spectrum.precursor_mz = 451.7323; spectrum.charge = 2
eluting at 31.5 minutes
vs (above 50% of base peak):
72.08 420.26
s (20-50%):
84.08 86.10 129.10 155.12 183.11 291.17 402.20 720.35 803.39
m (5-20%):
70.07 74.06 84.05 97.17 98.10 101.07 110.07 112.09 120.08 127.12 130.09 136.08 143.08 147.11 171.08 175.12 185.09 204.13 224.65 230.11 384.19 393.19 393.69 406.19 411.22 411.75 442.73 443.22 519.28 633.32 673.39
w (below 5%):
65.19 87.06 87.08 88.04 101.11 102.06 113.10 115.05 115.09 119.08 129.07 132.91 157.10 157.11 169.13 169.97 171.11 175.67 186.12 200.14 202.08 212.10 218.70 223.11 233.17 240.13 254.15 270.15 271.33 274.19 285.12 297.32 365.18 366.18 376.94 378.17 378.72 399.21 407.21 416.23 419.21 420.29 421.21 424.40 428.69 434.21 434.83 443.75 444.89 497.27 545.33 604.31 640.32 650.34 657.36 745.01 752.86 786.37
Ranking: no peptide assigned
Observed mass: 901.450 Da

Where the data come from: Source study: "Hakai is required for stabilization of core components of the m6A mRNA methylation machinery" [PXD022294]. Sample organism: Drosophila melanogaster. Experimental condition: strain: S2R+; material: cells; genotype: control knockdown (lacZ dsRNA). Protease used: trypsin. Run on Q Exactive Plus, fragmented with HCD.